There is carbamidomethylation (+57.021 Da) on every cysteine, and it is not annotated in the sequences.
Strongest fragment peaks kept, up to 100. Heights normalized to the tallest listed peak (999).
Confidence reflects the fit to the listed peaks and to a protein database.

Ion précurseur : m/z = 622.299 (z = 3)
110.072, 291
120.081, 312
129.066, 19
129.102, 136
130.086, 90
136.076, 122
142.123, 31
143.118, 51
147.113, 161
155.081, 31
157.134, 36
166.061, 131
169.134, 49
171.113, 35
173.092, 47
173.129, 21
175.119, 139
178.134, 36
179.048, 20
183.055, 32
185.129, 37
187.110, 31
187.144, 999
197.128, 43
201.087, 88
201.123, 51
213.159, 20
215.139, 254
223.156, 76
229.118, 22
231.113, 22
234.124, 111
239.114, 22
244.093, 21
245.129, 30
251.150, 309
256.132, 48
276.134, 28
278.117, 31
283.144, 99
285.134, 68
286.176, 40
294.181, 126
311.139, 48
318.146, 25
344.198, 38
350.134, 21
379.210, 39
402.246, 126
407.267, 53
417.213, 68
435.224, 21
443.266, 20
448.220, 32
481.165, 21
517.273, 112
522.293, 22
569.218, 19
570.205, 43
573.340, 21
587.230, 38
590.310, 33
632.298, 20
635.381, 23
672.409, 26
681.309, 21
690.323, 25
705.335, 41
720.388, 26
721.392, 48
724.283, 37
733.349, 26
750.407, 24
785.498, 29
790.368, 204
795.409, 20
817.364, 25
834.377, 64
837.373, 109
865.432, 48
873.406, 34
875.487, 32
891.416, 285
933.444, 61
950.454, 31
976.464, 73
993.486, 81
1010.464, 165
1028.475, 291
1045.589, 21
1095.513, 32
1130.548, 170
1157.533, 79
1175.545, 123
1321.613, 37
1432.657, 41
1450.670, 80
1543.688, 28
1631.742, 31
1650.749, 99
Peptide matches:
1. TLAEAGFFHTGTDDQVR: firm, 99%
PTMs: none
Calculated monoisotopic mass: 1863.8751 Da
Residues whose order the peaks leave open: T1-L2, G6-F7, Q15-V16
Fragment annotation:
m/z 175.12: y1+
m/z 402.25: y3+
m/z 517.27: y4+
m/z 632.30: y5+
m/z 733.35: y6+
m/z 790.37: y7+
m/z 891.42: y8+
m/z 1028.48: y9+
m/z 1175.55: y10+
m/z 690.32: y12++
m/z 1450.67: y13+
m/z 1650.75: y15+
m/z 215.14: b2+
m/z 286.18: b3+
m/z 873.41: y8-H2O+
m/z 1010.46: y9-H2O+
m/z 1157.53: y10-H2O+
m/z 681.31: y12-H2O++
m/z 1432.66: y13-H2O+
m/z 817.36: y15-NH3++
m/z 197.13: b2-H2O+
m/z 837.37: b16-NH3++
m/z 187.14: a2+
m/z 129.07: int AG
m/z 157.13: int LA-CO
m/z 173.09: int AE-CO
m/z 185.13: int LA
m/z 201.09: int AE
m/z 239.11: int HT
m/z 244.09: int DQ
m/z 276.13: int AGF
m/z 285.13: int FH
m/z 110.07: imm H
m/z 120.08: imm F

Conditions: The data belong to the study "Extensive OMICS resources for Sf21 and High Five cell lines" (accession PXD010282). Species listed for the study: Spodoptera frugiperda and Trichoplusia ni. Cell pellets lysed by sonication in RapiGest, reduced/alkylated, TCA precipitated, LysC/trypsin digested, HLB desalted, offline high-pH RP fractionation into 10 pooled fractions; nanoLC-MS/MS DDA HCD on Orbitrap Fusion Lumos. Experimental condition: strain: Sf21; material: cells; extract: tryptic peptides, high pH reversed-phase prefractionated; method: MaxQuant Andromeda peak list, HCD FTMS. Protease: trypsin. Fragments with a clear isotope pattern were recalculated as singly charged ions.